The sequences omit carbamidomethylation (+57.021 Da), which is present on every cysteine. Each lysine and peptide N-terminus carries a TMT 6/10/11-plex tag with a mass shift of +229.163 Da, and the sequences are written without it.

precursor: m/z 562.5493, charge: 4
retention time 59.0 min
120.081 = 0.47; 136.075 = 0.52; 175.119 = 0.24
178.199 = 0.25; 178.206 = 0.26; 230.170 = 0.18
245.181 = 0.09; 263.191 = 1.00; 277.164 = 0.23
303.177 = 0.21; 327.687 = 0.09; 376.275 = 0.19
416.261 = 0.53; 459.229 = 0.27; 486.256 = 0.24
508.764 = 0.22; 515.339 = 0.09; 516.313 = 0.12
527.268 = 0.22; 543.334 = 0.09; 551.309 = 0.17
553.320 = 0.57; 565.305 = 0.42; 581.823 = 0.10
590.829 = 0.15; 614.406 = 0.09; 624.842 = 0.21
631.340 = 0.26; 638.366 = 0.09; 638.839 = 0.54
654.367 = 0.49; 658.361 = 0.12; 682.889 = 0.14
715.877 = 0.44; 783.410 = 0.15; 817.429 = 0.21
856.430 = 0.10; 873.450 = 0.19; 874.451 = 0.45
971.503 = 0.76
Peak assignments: no assignments
Best candidate: no peptide assigned
Precursor neutral mass: 2246.168 Da

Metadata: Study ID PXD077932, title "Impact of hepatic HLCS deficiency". The sample material stems from Mus musculus. The sample: run type: fraction series; material: liver; genotype: Hlcs floxed; time: 24 h fasted; tmt mix: eGFP-injected control and iCre-injected Hlcs liver knockout; fraction: 23. Protein digestion was performed with trypsin. Instrument: Orbitrap Fusion Lumos, HCD.